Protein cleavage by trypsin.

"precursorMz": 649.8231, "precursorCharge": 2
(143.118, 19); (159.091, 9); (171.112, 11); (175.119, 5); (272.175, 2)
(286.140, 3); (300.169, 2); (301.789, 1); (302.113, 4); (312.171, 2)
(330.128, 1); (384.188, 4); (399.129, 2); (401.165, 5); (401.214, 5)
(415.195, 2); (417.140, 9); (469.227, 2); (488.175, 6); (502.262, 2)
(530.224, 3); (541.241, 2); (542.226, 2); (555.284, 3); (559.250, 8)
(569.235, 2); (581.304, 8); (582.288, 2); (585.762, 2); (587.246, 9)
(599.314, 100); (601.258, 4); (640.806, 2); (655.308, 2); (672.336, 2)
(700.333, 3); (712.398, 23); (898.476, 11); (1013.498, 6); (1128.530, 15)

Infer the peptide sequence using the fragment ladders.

The precursor m/z of 649.8231 at charge 2+ translates to a neutral mass of 1297.632 Da.

y series, read from the C-terminus, starting from water plus a proton (19.018):
y1 175.119: +156.101 = R
y3 401.214: +226.095 = perhaps E + P (order unknown)
y4 502.262: +101.048 = T
y5 599.314: +97.052 = P
y6 712.398: +113.084 = L/I
y7 898.476: +186.078 = W
y8 1013.498: +115.022 = D
y9 1128.530: +115.032 = D
The whole peptide (MH+) lies 170.11 above the last y ion, matching perhaps A + V, or G + L/I (order unknown)

b ladder (N-terminus first), start = proton (1.007):
b2 171.112: +170.105 = perhaps A + V, or G + L/I (order unknown)
b3 286.140: +115.028 = D
b4 401.165: +115.025 = D
b5 587.246: +186.081 = W
b6 700.333: +113.087 = L/I

Result: <170.105>DDWLPT<226.095>R, incomplete where a mass is shown. Each L may be isoleucine.

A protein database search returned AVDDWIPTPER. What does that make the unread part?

- AV: calculated 170.106, observed 170.105
- PE: calculated 226.095, observed 226.095
Total: 1297.630 Da calculated, 1297.632 Da from the precursor.

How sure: 99%
Ion assignments:
175.119	y1
401.214	y3
502.262	y4
599.314	y5
712.398	y6
898.476	y7
1013.498	y8
1128.530	y9
171.112	b2
286.140	b3
401.165	b4
587.246	b5
700.333	b6
384.188	y3-NH3
581.304	y5-H2O
582.288	y5-NH3
569.235	b5-H2O
143.118	a2
559.250	a5
672.336	a6
272.175	int. WI-CO
300.169	int. WI
302.113	int. DW
330.128	int. VDD
415.195	int. DWI
417.140	int. DDW
530.224	int. DDWI
159.091	Imm-W